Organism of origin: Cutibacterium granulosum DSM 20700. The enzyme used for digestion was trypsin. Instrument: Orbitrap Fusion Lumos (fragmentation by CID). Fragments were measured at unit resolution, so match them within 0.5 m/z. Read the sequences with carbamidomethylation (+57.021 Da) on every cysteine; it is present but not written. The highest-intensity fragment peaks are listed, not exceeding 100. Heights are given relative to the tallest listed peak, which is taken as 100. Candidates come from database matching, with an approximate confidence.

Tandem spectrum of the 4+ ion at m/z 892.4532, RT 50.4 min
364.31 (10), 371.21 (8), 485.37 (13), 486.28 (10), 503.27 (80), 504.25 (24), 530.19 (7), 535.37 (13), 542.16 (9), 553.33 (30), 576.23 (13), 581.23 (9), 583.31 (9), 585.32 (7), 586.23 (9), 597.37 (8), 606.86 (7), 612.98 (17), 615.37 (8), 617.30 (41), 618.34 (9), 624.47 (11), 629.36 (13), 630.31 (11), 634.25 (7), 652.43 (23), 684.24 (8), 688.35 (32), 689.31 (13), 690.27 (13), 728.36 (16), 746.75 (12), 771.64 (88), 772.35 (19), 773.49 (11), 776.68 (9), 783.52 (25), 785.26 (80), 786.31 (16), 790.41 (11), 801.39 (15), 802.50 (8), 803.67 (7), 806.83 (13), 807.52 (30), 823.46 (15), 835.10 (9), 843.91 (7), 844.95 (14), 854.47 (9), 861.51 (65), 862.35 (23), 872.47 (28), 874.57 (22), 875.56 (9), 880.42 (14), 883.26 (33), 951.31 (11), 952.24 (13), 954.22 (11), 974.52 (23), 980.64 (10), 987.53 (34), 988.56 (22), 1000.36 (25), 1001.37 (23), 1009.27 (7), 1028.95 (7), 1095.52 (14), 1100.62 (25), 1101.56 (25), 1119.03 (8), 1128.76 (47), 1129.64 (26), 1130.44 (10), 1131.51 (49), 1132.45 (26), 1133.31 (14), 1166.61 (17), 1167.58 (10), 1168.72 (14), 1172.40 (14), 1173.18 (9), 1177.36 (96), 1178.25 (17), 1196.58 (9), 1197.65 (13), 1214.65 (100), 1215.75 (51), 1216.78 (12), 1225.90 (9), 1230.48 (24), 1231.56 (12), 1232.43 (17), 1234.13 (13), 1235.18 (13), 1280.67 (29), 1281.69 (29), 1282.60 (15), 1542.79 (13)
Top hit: KSGAGEVTAADINPPASVTIHNPDLHIATLNDDGR - 99%
Source protein: DNA-directed RNA polymerase subunit alpha (rpoA, U1ETJ2)
Residues: 99-133
Organism: Cutibacterium granulosum
Precursor neutral mass: 3565.784 Da
Ion assignments: y5 (576.23), y7 (790.41), y8 (861.51), y9 (974.52), y11(2+) (612.98), y21(2+) (1128.76), y22(2+) (1177.36), y22(3+) (785.26), y23(2+) (1234.13), b6 (530.19), b7 (629.36), b9 (801.39), b10 (872.47), b11 (987.53), b12 (1100.62), b13 (1214.65), b21(2+) (1009.27), b24(2+) (1172.40), y7-18 (772.35), b10-18 (854.47), b13-17 (1197.65), y7-18 M+1 (773.49), b9 M+1 (802.50), y8 M+1 (862.35), b11 M+1 (988.56), b13 M+1 (1215.75)